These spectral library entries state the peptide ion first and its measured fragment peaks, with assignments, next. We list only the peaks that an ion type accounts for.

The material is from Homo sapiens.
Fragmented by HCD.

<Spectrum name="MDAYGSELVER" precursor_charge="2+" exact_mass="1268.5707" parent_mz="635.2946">
<mz_array>104.0534 136.0759 145.0608 175.1191 187.0721 199.0713 207.1132 217.0817 219.0801 235.1077 247.0749 287.1352 300.1017 304.1623 318.1125 350.1351 403.2315 516.3149 645.3591 732.3900 771.3995 772.3923 789.4105 952.4718 1023.5116 1138.5402</mz_array>
<intensity_array>38 28 3 23 4 3 16 4 19 4 85 3 3 6 64 3 8 14 9 19 5 3 100 43 26 15</intensity_array>
<ann>"Imm-M" "Imm-Y" "internal-GS" "y1" "internal-DA" "internal-SE-H2O" "internal-AY-CO" "internal-SE" "a2" "internal-AY" "b2" "y2-NH3" "b3-H2O" "y2" "b3" "internal-DAY" "y3" "y4" "y5" "y6" "y7-H2O" "y7-NH3" "y7" "y8" "y9" "y10"</ann>
</Spectrum>
Chance of being right: 99%

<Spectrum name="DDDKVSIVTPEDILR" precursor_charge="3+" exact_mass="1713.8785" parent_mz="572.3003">
<mz_array>171.1127 173.1284 175.1189 199.1077 201.1232 227.1024 231.0614 288.2027 342.1265 371.7080 401.2862 422.2317 455.2111 474.1821 487.2458 516.3134 555.2357 566.2945 642.2712 645.3557 660.2820 742.4084 755.3543 773.3646 843.4560 854.4242 872.4328 942.5215</mz_array>
<intensity_array>4 10 16 8 13 6 3 8 5 51 13 7 3 4 4 25 6 4 7 26 12 100 13 25 24 5 9 4</intensity_array>
<ann>"internal-TP-CO" "internal-SI-CO" "y1" "internal-TP" "internal-SI" "internal-PE" "b2" "y2" "internal-PED" "y6++" "y3" "y7++" "internal-PEDI" "b4" "b9++" "y4" "b5-H2O" "precursor-H2O+++" "b6-H2O" "y5" "b6" "y6" "b7-H2O" "b7" "y7" "b8-H2O" "b8" "y8"</ann>
</Spectrum>
Chance of being right: 99%

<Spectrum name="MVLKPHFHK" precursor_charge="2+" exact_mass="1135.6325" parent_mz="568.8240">
<mz_array>110.0716 129.1024 130.0861 147.1126 203.1210 231.1158 266.1612 284.1719 413.2323 422.1945 431.2409 453.7678 519.2441 550.2877 665.3507 793.4432 906.5269</mz_array>
<intensity_array>26 48 4 16 31 21 56 100 4 12 21 5 3 22 45 11 13</intensity_array>
<ann>"Imm-H" "y1-H2O" "y1-NH3" "y1" "a2" "b2" "y2-H2O" "y2" "y3-H2O" "internal-HFH" "y3" "y7++" "internal-PHFH" "y4-H2O" "y5" "y6" "y7"</ann>
</Spectrum>
Chance of being right: 99%